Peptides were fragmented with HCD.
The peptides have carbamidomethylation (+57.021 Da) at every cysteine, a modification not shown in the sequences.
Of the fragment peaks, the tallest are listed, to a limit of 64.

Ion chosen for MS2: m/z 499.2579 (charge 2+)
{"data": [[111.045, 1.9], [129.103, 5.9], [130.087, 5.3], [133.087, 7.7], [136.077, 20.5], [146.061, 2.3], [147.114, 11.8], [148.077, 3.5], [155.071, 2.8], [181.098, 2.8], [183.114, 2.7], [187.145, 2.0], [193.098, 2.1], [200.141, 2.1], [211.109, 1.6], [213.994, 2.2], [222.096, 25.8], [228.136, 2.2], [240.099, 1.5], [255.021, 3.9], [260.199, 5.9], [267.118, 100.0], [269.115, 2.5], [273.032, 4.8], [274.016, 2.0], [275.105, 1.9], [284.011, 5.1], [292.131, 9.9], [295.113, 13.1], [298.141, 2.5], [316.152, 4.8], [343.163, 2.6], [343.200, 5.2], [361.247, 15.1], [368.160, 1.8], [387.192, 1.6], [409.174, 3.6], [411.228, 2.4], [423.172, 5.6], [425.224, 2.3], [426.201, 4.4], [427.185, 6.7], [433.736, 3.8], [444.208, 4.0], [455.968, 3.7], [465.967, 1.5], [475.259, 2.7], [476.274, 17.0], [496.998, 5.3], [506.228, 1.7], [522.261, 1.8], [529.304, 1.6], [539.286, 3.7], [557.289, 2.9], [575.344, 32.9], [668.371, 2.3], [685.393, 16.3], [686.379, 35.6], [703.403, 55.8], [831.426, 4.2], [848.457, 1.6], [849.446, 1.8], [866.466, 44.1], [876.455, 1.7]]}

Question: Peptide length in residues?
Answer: 8 residues.

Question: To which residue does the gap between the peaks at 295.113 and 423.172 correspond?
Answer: Here the gap is 128.059, a match for glutamine (Q) with its residue mass of 128.059.

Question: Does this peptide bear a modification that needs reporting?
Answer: No.

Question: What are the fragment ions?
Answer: {"147.114": "y1 +K", "260.199": "y2 +L", "361.247": "y3 +T", "476.274": "y4 +D", "575.344": "y5 +V", "703.403": "y6 +Q", "866.466": "y7 +Y", "433.736": "y7++", "295.113": "b2 +MY", "423.172": "b3 +Q", "129.103": "y1-H2O", "130.087": "y1-NH3", "685.393": "y6-H2O", "686.379": "y6-NH3", "343.200": "y6-H2O++", "848.457": "y7-H2O", "849.446": "y7-NH3", "425.224": "y7-NH3++", "267.118": "a2", "200.141": "internal-QV-CO", "228.136": "internal-QV", "292.131": "internal-YQ", "298.141": "internal-VDT-H2O", "316.152": "internal-VDT", "343.163": "internal-QVD", "506.228": "internal-YQVD", "136.077": "imm. Y"}

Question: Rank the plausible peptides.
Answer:
  MYQVDTLK, probability 0.99

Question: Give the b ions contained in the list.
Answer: b2 and b3.

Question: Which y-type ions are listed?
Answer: y1, y2, y3, y4, y5, y6 and y7.